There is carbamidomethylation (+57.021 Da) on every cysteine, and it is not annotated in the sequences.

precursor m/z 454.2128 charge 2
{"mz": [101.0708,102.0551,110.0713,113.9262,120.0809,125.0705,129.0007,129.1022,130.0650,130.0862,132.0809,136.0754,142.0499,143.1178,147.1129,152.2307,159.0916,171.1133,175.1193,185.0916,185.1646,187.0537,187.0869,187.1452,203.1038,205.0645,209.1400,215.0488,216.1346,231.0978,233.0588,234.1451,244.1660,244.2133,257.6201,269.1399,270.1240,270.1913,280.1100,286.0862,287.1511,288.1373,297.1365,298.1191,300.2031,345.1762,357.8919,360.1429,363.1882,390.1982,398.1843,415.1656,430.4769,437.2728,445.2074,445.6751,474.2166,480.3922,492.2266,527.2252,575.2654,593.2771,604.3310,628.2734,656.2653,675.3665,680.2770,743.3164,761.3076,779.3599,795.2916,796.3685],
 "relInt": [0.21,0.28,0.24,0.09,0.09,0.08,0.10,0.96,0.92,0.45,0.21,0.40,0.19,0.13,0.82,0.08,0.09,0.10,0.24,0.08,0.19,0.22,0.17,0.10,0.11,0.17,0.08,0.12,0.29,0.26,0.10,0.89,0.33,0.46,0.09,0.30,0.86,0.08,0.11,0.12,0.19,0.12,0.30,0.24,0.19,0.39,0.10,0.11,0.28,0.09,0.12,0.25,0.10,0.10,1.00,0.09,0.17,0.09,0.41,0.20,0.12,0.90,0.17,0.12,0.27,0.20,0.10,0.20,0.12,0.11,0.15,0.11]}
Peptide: QWTEESK - secure
Formula: C39H58N10O15 | Precursor error: +3.0 ppm | Matched intensity: 53% | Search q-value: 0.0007 | Protein match: Calcium-transporting ATPase (EHI_030830, C4M1F1) | Protein positions: 332-338 | Organism: Entamoeba histolytica
Fragment ions:
147.1129 y1+
234.1451 y2+
363.1882 y3+
492.2266 y4+
593.2771 y5+
779.3599 y6+
761.3076 b6+
129.1022 y1-H2O+
130.0862 y1-NH3+
216.1346 y2-H2O+
345.1762 y3-H2O+
474.2166 y4-H2O+
575.2654 y5-H2O+
288.1373 y5-H2O++
297.1365 b2-H2O+
298.1191 b2-NH3+
398.1843 b3-H2O+
527.2252 b4-H2O+
656.2653 b5-H2O+
101.0708 a1+
287.1511 a2+
445.2074 parent-H2O++
203.1038 TE-CO internal
231.0978 TE internal
360.1429 TEE internal
102.0551 E immonium
159.0916 W immonium

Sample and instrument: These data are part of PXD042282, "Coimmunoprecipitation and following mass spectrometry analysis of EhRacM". This one is from Entamoeba histolytica HM-1:IMSS. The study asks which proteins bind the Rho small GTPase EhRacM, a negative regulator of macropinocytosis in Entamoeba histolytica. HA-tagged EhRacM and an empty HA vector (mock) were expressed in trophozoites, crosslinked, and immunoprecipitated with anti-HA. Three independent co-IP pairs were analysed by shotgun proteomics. Proteins were proteolysed with trypsin. Recorded on Orbitrap Fusion Lumos.